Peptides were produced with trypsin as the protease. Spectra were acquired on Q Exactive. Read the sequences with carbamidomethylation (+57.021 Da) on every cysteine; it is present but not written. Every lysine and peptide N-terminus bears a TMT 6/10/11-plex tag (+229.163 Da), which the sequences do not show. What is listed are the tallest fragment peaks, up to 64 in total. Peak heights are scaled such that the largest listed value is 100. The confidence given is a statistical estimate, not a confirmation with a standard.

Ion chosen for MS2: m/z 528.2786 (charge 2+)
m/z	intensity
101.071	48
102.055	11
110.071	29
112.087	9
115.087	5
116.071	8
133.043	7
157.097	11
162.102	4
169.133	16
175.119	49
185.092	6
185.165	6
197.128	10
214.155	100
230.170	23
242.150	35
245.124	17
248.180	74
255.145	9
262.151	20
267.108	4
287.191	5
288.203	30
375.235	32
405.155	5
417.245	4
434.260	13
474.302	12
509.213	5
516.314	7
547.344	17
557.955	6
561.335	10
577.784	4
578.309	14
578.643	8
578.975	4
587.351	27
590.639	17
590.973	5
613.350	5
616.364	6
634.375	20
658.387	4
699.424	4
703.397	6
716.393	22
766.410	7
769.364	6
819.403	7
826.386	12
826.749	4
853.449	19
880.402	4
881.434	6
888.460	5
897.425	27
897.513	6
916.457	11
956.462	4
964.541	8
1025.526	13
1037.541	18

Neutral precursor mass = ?
1054.543 Da, found by subtracting 1.00728 from the m/z and multiplying the difference by 2.

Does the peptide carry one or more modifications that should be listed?
No, none to report.

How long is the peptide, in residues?
It contains 7 residues.

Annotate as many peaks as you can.
175.119 (y1+) | 262.151 (y2+) | 509.213 (y4+) | 769.364 (y6+) | 287.191 (b1+) | 434.260 (b2+) | 547.344 (b3+) | 634.375 (b4+) | 881.434 (b6+) | 245.124 (y2-NH3+) | 405.155 (y3-NH3+) | 616.364 (b4-H2O+) | 112.087 (immonium R-NH3) | 133.043 (immonium C(cam)) | 230.170 (whole tag)

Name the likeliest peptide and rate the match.
1. GFLSCSR (confident, 99%)

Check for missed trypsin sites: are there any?
Zero missed sites.

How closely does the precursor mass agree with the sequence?
The error is -0.6 ppm, given a calculated m/z of 528.2789.

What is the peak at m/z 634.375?
The identity of the m/z 634.375 peak is b4+: the first 4 residues (GFLS), charge 1+.

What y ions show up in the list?
y1, y2, y4 and y6.